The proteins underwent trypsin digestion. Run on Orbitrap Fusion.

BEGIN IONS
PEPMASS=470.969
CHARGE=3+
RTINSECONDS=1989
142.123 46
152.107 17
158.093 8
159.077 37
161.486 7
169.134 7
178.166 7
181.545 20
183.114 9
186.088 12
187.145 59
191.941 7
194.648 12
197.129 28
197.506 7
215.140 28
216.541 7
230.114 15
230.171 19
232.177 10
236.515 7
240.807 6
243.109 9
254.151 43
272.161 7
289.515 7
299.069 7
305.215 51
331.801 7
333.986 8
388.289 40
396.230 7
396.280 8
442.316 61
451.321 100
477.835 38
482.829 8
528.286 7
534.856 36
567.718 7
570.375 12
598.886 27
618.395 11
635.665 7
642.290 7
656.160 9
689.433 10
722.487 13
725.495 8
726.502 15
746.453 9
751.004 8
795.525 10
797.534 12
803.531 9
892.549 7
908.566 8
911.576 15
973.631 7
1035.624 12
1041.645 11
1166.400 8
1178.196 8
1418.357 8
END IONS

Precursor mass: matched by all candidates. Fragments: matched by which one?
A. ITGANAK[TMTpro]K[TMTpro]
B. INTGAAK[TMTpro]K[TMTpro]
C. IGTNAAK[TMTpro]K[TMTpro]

Choice A (ITGANAK[TMTpro]K[TMTpro]). b and y ions with a match: 8 for A, 4 for B and 6 for C.

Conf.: near certain, 99%
Labelled peaks:
mz,ion
451.321,y1
442.316,y2²⁺
187.145,a2
305.215,tag ion
254.151,b3-H2O
477.835,y3²⁺
159.077,int. TG
534.856,y4²⁺
197.129,b2-H2O
215.140,b2
598.886,y6²⁺
230.114,int. TGA
186.088,int. AN
570.375,y5²⁺
618.395,int. NAK[TMTpro]
689.433,int. ANAK[TMTpro]
243.109,int. GAN
158.093,int. AN-CO
272.161,b3